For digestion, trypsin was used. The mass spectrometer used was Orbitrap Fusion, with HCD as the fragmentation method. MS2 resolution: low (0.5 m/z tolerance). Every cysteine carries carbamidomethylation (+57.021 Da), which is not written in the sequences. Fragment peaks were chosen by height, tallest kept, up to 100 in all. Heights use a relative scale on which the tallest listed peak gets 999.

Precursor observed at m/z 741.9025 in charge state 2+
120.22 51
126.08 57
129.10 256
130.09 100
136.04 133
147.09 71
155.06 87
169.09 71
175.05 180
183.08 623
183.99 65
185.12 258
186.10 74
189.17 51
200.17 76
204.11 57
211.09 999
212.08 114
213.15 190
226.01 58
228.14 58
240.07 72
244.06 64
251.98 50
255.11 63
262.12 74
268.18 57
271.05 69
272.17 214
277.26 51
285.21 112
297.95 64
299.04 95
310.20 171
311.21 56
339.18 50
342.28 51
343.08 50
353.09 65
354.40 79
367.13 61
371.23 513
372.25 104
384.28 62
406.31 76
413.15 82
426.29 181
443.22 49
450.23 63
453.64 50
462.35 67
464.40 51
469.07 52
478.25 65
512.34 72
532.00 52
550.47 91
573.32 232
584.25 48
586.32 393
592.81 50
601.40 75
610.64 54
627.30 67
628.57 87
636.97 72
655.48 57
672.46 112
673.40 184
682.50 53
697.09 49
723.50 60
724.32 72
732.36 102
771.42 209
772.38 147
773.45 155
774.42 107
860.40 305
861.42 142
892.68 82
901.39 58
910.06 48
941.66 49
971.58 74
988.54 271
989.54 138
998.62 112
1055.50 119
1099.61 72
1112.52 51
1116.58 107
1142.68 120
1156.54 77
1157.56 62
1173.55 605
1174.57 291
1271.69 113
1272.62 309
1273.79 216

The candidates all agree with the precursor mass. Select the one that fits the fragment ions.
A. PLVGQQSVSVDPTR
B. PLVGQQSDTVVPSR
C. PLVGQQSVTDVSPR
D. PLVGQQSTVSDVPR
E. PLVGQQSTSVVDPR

D (PLVGQQSTVSDVPR).

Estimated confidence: 0.99
Assignments: 211.09 (b2); 183.08 (a2); 1173.55 (y11); 371.23 (y3); 1272.62 (y12); 860.40 (y8); 1174.57 (y11 iso1); 988.54 (y9); 573.32 (y5); 1273.79 (y12 iso1); 272.17 (y2); 175.05 (y1); 310.20 (b3); 773.45 (y7); 861.42 (y8 iso1); 989.54 (y9 iso1); 672.46 (y6); 1116.58 (y10); 372.25 (y3 iso1); 1156.54 (y11-NH3); 636.97 (y12(2+)); 1099.61 (y10-NH3); 478.25 (b5-NH3); 255.11 (y2-NH3); 1157.56 (y11-NH3 iso1); 367.13 (b4); 1112.52 (b11); 339.18 (a4)